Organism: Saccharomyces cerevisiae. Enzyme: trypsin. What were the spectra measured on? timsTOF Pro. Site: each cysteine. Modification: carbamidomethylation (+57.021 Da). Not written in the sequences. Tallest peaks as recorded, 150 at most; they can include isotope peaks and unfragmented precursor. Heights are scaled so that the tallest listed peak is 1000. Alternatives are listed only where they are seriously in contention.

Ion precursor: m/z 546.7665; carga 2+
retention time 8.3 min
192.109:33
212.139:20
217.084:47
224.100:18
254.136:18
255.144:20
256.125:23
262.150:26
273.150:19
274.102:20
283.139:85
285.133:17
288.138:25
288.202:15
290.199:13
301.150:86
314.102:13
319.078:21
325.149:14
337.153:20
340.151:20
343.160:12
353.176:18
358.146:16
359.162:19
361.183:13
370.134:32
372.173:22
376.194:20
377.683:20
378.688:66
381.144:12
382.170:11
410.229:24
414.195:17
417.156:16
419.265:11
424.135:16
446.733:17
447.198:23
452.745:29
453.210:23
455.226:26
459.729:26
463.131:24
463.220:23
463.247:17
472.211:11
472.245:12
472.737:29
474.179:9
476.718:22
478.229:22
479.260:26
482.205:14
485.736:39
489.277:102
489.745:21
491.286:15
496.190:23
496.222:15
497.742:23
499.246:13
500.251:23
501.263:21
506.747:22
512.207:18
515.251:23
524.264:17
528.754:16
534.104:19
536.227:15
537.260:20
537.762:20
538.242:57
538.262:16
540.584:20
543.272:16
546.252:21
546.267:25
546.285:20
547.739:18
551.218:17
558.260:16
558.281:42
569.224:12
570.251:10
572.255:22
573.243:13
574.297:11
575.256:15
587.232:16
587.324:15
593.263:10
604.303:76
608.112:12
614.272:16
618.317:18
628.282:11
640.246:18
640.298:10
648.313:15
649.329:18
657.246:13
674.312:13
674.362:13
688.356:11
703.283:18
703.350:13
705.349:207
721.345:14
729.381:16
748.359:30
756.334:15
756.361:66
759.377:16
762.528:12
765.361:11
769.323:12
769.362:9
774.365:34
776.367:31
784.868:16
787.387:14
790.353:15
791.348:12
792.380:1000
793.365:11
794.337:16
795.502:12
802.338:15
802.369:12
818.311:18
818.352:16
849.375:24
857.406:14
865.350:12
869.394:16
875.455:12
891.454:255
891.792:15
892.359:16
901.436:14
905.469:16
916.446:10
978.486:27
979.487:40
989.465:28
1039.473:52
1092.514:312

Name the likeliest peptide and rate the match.
NSVSTDLNSR
Reliability: 99%
Also possible: nothing close

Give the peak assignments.
262.15 -> y2 | 283.14 -> b3-H2O | 301.15 -> b3 | 343.16 -> int(DLN) | 353.18 -> y6 2+ | 359.16 -> y3-NH3 | 376.19 -> y3 | 472.25 -> y4-NH3 | 489.28 -> y4 | 489.75 -> y9 2+ | 537.76 -> precursor-H2O 2+ | 538.26 -> precursor-H2O 2+ isotope | 587.23 -> b6-NH3 | 604.30 -> y5 | 705.35 -> y6 | 774.37 -> y7-H2O | 792.38 -> y7 | 891.45 -> y8 | 978.49 -> y9

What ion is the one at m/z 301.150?
m/z 301.150 = b3; the first 3 residues (NSV), charge 1+.

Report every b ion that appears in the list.
b3.

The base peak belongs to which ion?
The ion y7 gives the peak at m/z 792.380; it corresponds to the last 7 residues (STDLNSR), charge 1+.

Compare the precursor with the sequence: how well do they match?
Referenced to the computed m/z of 546.7676, the error is -2.1 ppm.